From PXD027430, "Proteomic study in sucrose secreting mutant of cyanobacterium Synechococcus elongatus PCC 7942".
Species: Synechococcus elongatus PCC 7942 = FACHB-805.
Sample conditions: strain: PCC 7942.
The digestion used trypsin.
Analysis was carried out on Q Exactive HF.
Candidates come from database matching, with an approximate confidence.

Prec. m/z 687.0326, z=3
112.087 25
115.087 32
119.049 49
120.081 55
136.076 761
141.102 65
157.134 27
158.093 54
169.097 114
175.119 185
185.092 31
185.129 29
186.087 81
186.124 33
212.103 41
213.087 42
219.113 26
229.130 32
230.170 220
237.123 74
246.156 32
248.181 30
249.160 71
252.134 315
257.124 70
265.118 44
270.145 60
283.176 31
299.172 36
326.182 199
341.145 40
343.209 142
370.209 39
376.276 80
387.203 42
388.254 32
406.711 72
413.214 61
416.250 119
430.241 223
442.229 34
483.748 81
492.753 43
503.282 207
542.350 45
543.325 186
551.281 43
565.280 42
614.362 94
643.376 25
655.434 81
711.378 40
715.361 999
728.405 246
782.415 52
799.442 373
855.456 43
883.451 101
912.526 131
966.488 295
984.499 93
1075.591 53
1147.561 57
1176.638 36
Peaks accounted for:
y1 +R 175.119
y2 +A 246.156
y3 +P 343.209
y4 +S 430.241
y5 +L 543.325
y6 +A 614.362
y7 +N 728.405
y8 +A 799.442
y9 +I 912.526
y10 +Y 1075.591
y11 +T 1176.638
b1 +[TMT6plex]-W 416.250
b2 +S 503.282
b4 +PD 715.361
b6 +PA 883.451
b7 +T 984.499
b8 +Y 1147.561
y1-NH3 158.093
y2-NH3 229.130
y3-NH3 326.182
y4-NH3 413.214
y6-NH3^2 299.172
y7-NH3 711.378
y8-NH3 782.415
b7-H2O 966.488
a1 388.254
a6 855.456
int PA-CO 141.102
int IA-CO 157.134
int PA 169.097
int SP 185.092
int IA 185.129
int AN 186.087
int PD 213.087
int TY-CO 237.123
int PAT-H2O 252.134
int ANA 257.124
int TY 265.118
int PAT 270.145
int IANA 370.209
R-NH3 immonium 112.087
Y immonium 136.076
intact tag 230.170
Top hit: [TMT6plex]-WSPDPATYIANALSPAR (99%)
Elemental formula: C91[13C]4H144N23[15N]O27 | Error: +1.1 ppm | Bond coverage: 14 of 16